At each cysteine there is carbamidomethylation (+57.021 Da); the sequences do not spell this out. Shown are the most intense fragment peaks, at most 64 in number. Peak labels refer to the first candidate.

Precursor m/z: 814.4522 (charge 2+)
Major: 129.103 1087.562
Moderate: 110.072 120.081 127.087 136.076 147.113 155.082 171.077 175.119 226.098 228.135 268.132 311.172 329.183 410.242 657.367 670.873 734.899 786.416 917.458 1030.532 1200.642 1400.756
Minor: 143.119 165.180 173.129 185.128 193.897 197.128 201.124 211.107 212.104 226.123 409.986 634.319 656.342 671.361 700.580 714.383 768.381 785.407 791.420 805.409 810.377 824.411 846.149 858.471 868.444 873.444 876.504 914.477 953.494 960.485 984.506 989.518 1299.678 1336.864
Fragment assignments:
mz,ion
175.119,y1 +R
657.367,y6
786.416,y7 +E
917.458,y8 +M
1030.532,y9 +L
1087.562,y10 +G
1200.642,y11 +L
1400.756,y13 +TV
228.135,b2 +VQ
329.183,b3 +T
211.107,b2-NH3
311.172,b3-H2O
410.242,b4-H2O
ID: VQTVLGLMEPSQLGR
Confidence: very strong
Molecular formula: C70H122N20O22S | Mass error: +8.3 ppm | Cleavages seen: 9 of 14 | Order not fixed by the main ion series: V1-Q2, P10-G14

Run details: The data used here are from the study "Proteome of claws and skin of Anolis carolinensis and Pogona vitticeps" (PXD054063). The study covers Anolis carolinensis and Pogona vitticeps. The sample: material: back skin. Protease for the digest: trypsin. Peptides were fragmented with HCD and the spectra were recorded on Orbitrap Exploris 480.